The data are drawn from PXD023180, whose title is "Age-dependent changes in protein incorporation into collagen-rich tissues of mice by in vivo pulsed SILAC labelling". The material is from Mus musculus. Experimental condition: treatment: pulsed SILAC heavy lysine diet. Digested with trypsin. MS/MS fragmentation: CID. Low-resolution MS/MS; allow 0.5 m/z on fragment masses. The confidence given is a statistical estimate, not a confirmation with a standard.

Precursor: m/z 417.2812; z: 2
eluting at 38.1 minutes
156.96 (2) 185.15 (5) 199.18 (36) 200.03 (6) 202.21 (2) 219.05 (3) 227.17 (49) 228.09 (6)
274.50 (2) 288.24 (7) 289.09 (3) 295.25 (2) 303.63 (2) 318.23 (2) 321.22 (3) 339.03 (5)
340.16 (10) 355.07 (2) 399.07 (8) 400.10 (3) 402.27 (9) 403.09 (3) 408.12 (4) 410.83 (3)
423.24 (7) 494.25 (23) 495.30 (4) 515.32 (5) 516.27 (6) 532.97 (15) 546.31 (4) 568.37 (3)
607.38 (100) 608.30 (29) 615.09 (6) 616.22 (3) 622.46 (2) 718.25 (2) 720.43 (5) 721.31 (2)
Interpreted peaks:
423.24 y4
494.25 y5
607.38 y6
720.43 y7
227.17 b2
340.16 b3
199.18 a2
495.30 y5 isotope
608.30 y6 isotope
721.31 y7 isotope
Top hit: ILLAVNGK(+6) 50%; alternatively IILAVNGK(+6) 50%
Measured neutral mass: 832.548 Da